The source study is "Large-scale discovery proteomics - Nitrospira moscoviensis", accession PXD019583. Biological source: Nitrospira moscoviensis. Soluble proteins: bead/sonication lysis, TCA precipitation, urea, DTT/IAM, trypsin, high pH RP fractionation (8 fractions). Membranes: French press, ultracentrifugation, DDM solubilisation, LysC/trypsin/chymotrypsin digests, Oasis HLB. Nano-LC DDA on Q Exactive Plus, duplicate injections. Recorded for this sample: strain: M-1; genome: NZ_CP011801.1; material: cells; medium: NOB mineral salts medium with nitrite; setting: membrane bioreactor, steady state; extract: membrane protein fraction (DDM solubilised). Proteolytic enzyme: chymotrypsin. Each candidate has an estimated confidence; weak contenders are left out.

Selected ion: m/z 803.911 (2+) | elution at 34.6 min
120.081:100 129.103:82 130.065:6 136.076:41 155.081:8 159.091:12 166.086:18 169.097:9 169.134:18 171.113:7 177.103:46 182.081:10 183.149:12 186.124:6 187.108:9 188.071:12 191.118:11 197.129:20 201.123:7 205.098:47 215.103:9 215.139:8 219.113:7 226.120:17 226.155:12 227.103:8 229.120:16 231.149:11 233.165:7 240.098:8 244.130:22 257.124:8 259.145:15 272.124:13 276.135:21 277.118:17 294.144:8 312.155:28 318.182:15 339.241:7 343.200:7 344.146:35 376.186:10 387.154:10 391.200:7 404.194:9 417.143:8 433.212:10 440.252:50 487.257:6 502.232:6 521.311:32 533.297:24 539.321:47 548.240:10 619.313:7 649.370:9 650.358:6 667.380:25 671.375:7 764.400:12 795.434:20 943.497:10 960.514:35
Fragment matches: 166.086 = y1+ +F, 294.144 = y2+ +Q, 649.370 = y5+ +KVQ, 764.400 = y6+ +D, 960.514 = y8+ +PV, 205.098 = b2+ +GF, 318.182 = b3+ +L, 433.212 = b4+ +D, 548.240 = b5+ +D, 276.135 = y2-H2O+, 277.118 = y2-NH3+, 404.194 = y3-H2O+, 943.497 = y8-NH3+, 177.103 = a2+, 312.155 = int DVP, 343.200 = int VDK, 344.146 = int LDD, 376.186 = int FLD, 440.252 = int PVDK, 539.321 = int PVDKV, 667.380 = int PVDKVQ, 120.081 = imm(F)
Shortlist:
1. GFLDDVPVDKVQQF | 99%
Modifications: none | Chemical formula: C74H111N17O23 | Taxon: Nitrospira moscoviensis | Termini: one end was not made by the enzyme